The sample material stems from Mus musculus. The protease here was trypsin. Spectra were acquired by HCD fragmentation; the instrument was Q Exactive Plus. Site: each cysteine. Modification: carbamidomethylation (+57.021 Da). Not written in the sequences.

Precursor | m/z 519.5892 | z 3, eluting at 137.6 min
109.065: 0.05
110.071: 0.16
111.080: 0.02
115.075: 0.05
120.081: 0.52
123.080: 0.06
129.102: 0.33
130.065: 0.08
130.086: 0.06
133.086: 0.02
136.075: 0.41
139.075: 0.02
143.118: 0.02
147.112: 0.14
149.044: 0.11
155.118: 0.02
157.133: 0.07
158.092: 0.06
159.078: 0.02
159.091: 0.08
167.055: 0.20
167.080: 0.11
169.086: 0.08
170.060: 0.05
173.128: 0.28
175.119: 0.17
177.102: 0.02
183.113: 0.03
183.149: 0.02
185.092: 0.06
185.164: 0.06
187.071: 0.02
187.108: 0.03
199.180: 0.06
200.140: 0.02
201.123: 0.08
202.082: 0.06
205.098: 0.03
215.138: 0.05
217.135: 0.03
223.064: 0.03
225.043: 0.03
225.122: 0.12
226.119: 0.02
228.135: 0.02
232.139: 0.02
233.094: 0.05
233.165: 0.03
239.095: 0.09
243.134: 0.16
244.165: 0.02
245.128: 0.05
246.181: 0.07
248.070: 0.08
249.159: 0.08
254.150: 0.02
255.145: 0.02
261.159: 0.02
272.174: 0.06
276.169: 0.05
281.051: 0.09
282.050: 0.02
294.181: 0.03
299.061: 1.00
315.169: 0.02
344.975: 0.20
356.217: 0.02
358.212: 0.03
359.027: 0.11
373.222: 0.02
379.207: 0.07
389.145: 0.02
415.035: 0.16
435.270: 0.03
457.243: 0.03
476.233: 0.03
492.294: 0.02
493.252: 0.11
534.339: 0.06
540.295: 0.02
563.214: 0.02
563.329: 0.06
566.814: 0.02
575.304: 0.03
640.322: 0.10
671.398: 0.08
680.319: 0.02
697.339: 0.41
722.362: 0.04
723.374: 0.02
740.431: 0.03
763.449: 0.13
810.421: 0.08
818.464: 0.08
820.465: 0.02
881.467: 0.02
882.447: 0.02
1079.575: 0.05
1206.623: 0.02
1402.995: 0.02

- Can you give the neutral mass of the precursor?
  By the relation M = (m/z − 1.00728) × 3, M is 1555.746 Da.

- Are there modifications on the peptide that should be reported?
  No reportable modification.

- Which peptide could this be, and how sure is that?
  SCLDSIALGFNFGR, 99%

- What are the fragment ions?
  m/z 120.081: imm(F)
m/z 697.339: y(6)
m/z 175.119: y(1)
m/z 493.252: y(4)
m/z 640.322: y(5)
m/z 810.421: y(7)
m/z 248.070: b(2)
m/z 379.207: y(3)
m/z 158.092: y(1)-NH3
m/z 476.233: y(4)-NH3
m/z 881.467: y(8)
m/z 563.214: b(5)
m/z 232.139: y(2)
m/z 680.319: y(6)-NH3

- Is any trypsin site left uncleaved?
  No missed sites.

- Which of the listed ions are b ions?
  b2 and b5.

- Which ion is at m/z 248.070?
  m/z 248.070 is identified as b(2), representing the first 2 residues (SC), charge 1+.